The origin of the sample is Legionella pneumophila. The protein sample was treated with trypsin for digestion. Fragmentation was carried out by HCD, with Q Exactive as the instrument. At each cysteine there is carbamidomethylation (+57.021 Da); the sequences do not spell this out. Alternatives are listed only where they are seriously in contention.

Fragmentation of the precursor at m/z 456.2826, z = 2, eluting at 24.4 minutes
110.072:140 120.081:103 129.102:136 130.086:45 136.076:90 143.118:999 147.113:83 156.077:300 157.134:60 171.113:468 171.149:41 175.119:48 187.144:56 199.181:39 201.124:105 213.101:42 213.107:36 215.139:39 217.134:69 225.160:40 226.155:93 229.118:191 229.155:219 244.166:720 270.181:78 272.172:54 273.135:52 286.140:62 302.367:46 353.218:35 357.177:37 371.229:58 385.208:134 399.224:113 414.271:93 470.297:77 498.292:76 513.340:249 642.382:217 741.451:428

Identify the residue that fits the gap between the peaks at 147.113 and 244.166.
Gap: 97.053 | Match: proline (P) | Residue mass: 97.053

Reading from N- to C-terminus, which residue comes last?
K (lysine).

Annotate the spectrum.
a2 (143.118), y2 (244.166), b2 (171.113), y7 (741.451), y5 (513.340), y6 (642.382), internal-VE (229.118), y1-18 (129.102), internal-VEVG (385.208), b4 (399.224), internal-VE-28 (201.124), y2-18 (226.155), y4 (414.271), y1 (147.113), b3 (270.181), a5 (470.297), b5 (498.292), internal-EVG (286.140), y7(2+) (371.229), y1-17 (130.086)

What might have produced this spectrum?
AVVEVGIPK (very high, 99%)